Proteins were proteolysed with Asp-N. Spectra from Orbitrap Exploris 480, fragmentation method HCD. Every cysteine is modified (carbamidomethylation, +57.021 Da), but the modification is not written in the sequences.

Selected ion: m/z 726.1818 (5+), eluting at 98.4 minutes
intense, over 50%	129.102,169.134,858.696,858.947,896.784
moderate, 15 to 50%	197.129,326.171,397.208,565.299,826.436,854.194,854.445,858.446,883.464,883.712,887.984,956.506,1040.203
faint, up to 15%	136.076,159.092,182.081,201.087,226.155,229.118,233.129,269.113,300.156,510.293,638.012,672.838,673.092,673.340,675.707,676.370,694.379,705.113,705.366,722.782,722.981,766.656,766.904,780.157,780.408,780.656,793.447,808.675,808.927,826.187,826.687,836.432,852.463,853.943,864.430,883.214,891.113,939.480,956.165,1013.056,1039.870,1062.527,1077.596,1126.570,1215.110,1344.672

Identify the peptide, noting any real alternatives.
PVEALTTVKPYCNEIHAQAQLWLKRDPKASY - high, 99%

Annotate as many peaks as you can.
{"169.134": "a2", "896.784": "y22+++", "565.299": "y5", "956.506": "y16++", "197.129": "b2", "887.984": "y15++", "397.208": "b4", "326.171": "b3", "1040.203": "y26+++ isotope", "638.012": "y16+++", "939.480": "y23+++", "510.293": "b5", "269.113": "y2", "852.463": "y14++", "694.379": "b7-H2O", "182.081": "y1", "675.707": "y17+++", "201.087": "internal EA", "1344.672": "y22++", "836.432": "y7", "226.155": "internal KP", "722.981": "prec-NH3^5 isotope", "300.156": "internal VEA", "793.447": "b8-H2O", "1013.056": "y17++", "864.430": "y21+++", "722.782": "prec-NH3^5", "1039.870": "y26+++", "136.076": "imm. Y", "159.092": "imm. W", "229.118": "internal VE"}

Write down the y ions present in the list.
y1, y2, y5, y7, y14, y15, y16, y17, y21, y22, y23 and y26.

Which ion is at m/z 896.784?
That's y22+++ at m/z 896.784, in other words the last 22 residues (PYCNEIHAQAQLWLKRDPKASY), charge 3+.

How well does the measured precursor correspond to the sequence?
Calculation gives m/z 726.1816, hence an error of +0.3 ppm.